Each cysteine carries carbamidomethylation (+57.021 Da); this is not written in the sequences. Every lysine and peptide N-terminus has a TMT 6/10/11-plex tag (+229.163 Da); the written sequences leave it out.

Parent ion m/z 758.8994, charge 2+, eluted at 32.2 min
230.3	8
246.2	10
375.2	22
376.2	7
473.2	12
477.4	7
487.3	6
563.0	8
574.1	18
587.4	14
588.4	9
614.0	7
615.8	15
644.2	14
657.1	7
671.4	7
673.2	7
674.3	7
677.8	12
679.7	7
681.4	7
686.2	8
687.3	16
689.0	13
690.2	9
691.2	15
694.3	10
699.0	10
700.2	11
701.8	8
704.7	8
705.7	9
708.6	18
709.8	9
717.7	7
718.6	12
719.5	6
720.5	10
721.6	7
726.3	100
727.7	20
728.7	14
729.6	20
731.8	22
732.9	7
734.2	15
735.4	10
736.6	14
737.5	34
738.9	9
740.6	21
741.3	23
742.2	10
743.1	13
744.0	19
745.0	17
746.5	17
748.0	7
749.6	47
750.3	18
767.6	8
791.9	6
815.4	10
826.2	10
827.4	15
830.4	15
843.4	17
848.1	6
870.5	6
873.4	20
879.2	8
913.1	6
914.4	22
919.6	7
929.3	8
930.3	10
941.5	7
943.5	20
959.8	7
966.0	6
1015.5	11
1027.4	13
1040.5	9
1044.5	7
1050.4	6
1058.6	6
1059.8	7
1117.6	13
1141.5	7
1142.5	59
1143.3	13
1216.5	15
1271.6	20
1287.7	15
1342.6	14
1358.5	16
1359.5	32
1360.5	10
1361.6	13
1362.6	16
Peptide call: AGGSGGAGVALDEAR (high)
Chemical formula: C59[13C]4H106N19[15N]O23 | Theoretical neutral mass: 1515.7844 Da | Precursor error: -0.1 ppm | Cleavages seen: 9 of 14 | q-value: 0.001 | Measured neutral mass: 1515.784 Da
Assignments:
- y2, 246.2
- y3, 375.2
- y3 M+1, 376.2
- y4-NH3, 473.2
- y6, 674.3
- b7, 687.3
- b8-H2O, 726.3
- precursor-H2O(2+), 749.6
- a9, 815.4
- y8, 830.4
- b9, 843.4
- b10, 914.4
- y10-NH3, 941.5
- y11, 1015.5
- b11, 1027.4
- y13-H2O, 1141.5
- b12, 1142.5
- y14, 1216.5
- b13, 1271.6
- b14, 1342.6

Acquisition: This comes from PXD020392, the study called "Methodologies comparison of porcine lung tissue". Sample source (organism): Sus scrofa domesticus. Recorded for this sample: material: lung tissue; tmt mix: control and hydrogen sulfide inhalation lung samples; fraction: fraction 4. Protease used: trypsin. These are CID spectra acquired on Orbitrap Fusion Lumos. Low-resolution MS/MS; allow 0.5 m/z on fragment masses.